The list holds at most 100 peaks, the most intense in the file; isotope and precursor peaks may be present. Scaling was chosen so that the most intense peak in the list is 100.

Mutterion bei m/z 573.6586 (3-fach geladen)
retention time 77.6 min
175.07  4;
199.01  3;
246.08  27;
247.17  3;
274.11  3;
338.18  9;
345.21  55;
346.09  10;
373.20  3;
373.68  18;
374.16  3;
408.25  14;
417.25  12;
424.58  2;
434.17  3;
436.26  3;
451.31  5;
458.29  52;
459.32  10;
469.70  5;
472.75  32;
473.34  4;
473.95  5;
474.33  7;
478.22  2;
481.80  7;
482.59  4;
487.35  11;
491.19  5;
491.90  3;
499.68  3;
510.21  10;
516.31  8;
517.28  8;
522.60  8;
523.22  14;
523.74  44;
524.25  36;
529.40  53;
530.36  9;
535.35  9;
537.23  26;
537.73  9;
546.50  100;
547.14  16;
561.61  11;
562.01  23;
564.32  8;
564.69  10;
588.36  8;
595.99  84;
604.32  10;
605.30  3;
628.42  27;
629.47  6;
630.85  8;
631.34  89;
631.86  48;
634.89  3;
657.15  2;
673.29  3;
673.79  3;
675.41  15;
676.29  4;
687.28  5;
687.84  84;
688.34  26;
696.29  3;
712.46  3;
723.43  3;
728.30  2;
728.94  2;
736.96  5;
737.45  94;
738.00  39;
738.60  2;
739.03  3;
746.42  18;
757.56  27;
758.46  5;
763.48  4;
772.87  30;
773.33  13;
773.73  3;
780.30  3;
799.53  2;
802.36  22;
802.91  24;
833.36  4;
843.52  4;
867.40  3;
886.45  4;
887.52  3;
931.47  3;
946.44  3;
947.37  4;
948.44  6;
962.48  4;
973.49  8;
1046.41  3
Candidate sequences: {"[+304.2071]-DALAASEEVALVAR": "99%"}
Formula: C68[13C]7H128N18[15N]2O25; Calculated mass: 1717.9535 Da; Precursor mass error: +0.3 ppm; Share of listed intensity explained: 61%; Backbone bonds with an ion: 12 of 13; Protein's organism: Streptomyces formicae; Stretches of unproven order: D1-A2
Fragment annotation: 175.07 [y1], 246.08 [y2], 345.21 [y3], 458.29 [y4], 529.40 [y5], 628.42 [y6], 757.56 [y7], 886.45 [y8], 973.49 [y9], 487.35 [y9²⁺], 523.22 [y10²⁺], 491.19 [b2], 604.32 [b3], 675.41 [b4], 746.42 [b5], 833.36 [b6], 417.25 [b6²⁺], 962.48 [b7], 546.50 [b8²⁺], 595.99 [b9²⁺], 631.34 [b10²⁺], 687.84 [b11²⁺], 737.45 [b12²⁺], 772.87 [b13²⁺], 472.75 [b7-H2O²⁺], 537.23 [b8-H2O²⁺], 459.32 [y4 isotope], 530.36 [y5 isotope], 605.30 [b3 isotope], 629.47 [y6 isotope], 676.29 [b4 isotope], 758.46 [y7 isotope]

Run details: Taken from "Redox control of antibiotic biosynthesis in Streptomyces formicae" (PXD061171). Species of origin: Streptomyces formicae. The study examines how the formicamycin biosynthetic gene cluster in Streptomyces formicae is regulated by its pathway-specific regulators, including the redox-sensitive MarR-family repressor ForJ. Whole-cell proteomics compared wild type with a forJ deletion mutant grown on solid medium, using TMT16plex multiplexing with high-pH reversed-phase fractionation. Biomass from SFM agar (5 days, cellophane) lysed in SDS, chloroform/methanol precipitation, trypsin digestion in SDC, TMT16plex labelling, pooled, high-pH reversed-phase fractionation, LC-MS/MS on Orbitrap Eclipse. Sample details: material: whole-cell biomass; medium: SFM agar; time: 5 days growth. Protein digestion was performed with trypsin. MS instrument: Orbitrap Eclipse | fragmentation: CID. Fragment tolerance: 0.5 m/z.